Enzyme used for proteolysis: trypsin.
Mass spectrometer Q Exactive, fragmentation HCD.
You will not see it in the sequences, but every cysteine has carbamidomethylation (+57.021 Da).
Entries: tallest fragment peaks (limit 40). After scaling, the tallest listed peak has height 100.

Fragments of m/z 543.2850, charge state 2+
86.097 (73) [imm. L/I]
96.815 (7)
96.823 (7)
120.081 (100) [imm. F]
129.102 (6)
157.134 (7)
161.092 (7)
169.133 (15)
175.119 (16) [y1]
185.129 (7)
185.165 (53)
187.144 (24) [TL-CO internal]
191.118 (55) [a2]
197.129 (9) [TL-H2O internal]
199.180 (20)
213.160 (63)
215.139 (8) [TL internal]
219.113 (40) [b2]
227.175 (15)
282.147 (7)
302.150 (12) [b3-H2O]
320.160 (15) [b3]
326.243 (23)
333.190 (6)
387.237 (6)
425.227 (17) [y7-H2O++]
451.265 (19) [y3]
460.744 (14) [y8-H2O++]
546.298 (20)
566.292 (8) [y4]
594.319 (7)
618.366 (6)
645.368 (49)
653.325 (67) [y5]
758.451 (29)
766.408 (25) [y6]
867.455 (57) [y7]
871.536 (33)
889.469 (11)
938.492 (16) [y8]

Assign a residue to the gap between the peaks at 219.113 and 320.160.
Difference 101.047, in line with threonine (T) (residue mass 101.048).

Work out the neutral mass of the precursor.
1084.555 Da, from (m/z − 1.00728) × 2.

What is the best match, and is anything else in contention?
FATLSDLYR
Assignment confidence: very high
Likely interfering peptide: VLLIVNVASR (2+, m/z 542.35): b2 213.160, b3 326.243, y3 333.190, y5 546.298, y6 645.368, y7 758.451, y8 871.536